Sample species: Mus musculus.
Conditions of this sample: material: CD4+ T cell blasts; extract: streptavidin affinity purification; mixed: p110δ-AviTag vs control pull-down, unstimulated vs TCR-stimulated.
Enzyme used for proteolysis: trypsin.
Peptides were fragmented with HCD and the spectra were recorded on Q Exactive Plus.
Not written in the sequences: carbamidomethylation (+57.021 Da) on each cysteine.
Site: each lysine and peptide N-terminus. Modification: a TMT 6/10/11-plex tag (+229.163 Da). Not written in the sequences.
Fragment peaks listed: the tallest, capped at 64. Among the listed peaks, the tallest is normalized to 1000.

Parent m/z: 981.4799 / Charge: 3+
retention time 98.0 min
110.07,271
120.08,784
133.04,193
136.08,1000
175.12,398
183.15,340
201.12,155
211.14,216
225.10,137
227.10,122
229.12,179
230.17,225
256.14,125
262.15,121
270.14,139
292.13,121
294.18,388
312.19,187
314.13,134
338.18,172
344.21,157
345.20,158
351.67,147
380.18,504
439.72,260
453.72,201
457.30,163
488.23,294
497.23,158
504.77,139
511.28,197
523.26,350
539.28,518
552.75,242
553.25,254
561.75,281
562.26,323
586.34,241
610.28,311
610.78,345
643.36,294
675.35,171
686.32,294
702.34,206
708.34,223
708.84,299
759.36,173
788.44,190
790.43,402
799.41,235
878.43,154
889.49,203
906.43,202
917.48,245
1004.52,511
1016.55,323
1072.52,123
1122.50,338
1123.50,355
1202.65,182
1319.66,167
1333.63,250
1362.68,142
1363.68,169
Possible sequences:
1) DGHYGFSEPLTFCSVVELISHYR, probability 0.99
PTMs: only the fixed ones
Molecular formula: C131[13C]4H197N32[15N]O39S
Calculated monoisotopic mass: 2941.4272 Da
Explained intensity: 74%
Bond coverage: 16 of 22
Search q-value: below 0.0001
Protein: Phosphatidylinositol 3-kinase regulatory subunit beta (Pik3r2, O08908)
Order taken from the database: G2-H3, L10-F12, S14-V15, I19-H21
Fragment assignments:
ion	m/z
imm(Y)	136.08
imm(F)	120.08
b3	539.28
b5++	380.18
y1	175.12
internal PLT-H2O	294.18
b8 isotope	1123.50
b9++ isotope	610.78
internal PL-CO	183.15
b8	1122.50
y8	1016.55
b9++	610.28
b11-H2O++ isotope	708.84
b7-H2O++	488.23
b8++	561.75
imm(H)	110.07
b8-H2O++ isotope	553.25
y7	917.48
b8-H2O++	552.75
whole tag	230.17
b11-H2O++	708.34
internal PL	211.14
b4	702.34
b6	906.43
b6++	453.72
a3	511.28
imm(C(cam))	133.04
y6	788.44
internal PLT	312.19
y10	1202.65
internal VE	229.12
b5	759.36
y2	338.18
y5	675.35
y11 isotope	1363.68
b1	345.20
b7++	497.23
internal IS	201.12
a6	878.43
b4++	351.67
y11	1362.68
b3++	270.14
internal SH	225.10
internal SEP	314.13
internal EP	227.10
internal GFS	292.13